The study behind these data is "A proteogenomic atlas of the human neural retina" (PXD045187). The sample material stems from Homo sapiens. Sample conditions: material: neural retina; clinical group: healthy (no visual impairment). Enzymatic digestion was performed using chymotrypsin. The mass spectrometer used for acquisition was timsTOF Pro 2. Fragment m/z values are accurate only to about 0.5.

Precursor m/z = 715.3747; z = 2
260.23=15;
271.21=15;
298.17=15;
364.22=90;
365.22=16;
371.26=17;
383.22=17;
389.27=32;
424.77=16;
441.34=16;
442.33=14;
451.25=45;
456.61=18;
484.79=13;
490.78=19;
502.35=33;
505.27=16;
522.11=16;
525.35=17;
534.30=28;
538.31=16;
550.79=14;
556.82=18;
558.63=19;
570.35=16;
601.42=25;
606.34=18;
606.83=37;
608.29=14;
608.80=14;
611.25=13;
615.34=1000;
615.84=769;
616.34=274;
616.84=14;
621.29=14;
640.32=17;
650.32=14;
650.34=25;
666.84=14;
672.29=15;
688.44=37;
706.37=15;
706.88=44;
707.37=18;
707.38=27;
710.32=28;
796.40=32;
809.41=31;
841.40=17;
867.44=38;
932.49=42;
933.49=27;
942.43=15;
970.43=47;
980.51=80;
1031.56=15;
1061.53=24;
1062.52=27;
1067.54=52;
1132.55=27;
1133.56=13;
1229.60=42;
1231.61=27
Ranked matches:
1) SLPAEEDSVLEKL (0.99)
Calculated monoisotopic mass: 1428.7348 Da
Explained intensity: 37%
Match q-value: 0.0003
From protein: Microtubule-associated protein 4 (MAP4, P27816)
Neutral mass: 1428.735 Da
Specificity: one end was not made by the enzyme
Peak identities:
389.27: y3
502.35: y4
601.42: y5
688.44: y6
932.49: y8
1061.53: y9
1132.55: y10
1229.60: y11
615.34: y11++
933.49: y8 isotope
1133.56: y10 isotope